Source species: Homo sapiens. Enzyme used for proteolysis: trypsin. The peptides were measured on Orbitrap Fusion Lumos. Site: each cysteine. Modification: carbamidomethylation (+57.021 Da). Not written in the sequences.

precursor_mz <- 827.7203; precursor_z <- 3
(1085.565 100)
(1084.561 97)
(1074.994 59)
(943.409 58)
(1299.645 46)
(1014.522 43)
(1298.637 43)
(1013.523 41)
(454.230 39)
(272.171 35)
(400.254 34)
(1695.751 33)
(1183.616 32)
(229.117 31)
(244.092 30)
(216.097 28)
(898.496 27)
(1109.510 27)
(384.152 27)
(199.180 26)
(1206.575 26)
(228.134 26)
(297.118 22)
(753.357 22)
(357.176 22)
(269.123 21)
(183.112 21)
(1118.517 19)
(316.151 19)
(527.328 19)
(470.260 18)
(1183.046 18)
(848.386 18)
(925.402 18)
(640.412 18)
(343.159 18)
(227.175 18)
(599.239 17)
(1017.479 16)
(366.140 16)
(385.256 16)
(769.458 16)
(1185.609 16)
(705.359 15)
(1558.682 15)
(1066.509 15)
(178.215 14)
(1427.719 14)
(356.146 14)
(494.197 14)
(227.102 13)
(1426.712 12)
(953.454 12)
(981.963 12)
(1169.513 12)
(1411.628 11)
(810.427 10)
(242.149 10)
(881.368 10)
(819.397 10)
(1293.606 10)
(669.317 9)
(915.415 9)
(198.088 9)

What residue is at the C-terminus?
Valine, V.

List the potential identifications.
(-17.03)-QGGASQSDKTPEELFHPLGADSQV
Probability correct: 0.99

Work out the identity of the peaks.
a3 198.088
internal-GAS 216.097
y2-H2O 228.134
y2-NH3 229.117
internal-LGA 242.149
internal-GAD 244.092
a4 269.123
b4 297.118
y3-NH3 316.151
internal-PEE 356.146
internal-LGAD 357.176
b5-H2O 366.140
b5 384.152
internal-PLGAD 454.230
b6-H2O 494.197
b7 599.239
internal-PEELFH 753.357
b16++ 848.386
a10 915.415
b10-H2O 925.402
b10 943.409
b18++ 953.454
b19++ 981.963
b20++ 1017.479
b21++ 1074.994
b22-H2O++ 1109.510
b22++ 1118.517
b12 1169.513
y11 1183.616
b14 1411.628
b15 1558.682
b16 1695.751

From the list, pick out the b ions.
b4, b5, b7, b10, b12, b14, b15, b16, b18, b19, b20, b21 and b22.

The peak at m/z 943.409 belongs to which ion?
m/z 943.409, ion b10, the first 10 residues (QGGASQSDKT), charge 1+.

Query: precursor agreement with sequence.
Error -2.6 ppm vs. calculated m/z 827.7225.